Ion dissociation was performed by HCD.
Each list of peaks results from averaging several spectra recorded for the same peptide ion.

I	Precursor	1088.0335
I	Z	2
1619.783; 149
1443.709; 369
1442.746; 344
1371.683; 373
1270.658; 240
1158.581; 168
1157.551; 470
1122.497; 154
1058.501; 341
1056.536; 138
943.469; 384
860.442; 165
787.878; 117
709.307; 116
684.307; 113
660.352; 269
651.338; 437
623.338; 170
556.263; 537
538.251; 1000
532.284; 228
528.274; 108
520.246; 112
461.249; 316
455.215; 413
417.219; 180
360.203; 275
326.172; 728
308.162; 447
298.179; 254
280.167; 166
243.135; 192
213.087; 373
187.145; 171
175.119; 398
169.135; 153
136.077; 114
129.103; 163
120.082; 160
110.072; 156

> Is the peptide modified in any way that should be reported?
Yes, specifically cyclisation to pyroglutamate on Q1 and oxidation on M12.

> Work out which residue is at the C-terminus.
That is arginine (R).

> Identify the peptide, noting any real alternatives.
Q(-17.03)TIETIATLVDM(+15.99)AEQATGQR (confidence 0.99)

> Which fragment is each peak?
175.119 y1; 213.087 b2; 243.135 internal IE; 298.179 a3; 308.162 b3-H2O; 326.172 b3; 360.203 y3; 455.215 b4; 461.249 y4; 528.274 a5; 532.284 y5; 538.251 b5-H2O; 556.263 b5; 651.338 b6-H2O; 660.352 y6; 943.469 y9-CH4SO; 1058.501 y10-CH4SO; 1122.497 y10; 1157.551 y11-CH4SO; 1270.658 y12-CH4SO; 1371.683 y13-CH4SO; 1442.746 y14-CH4SO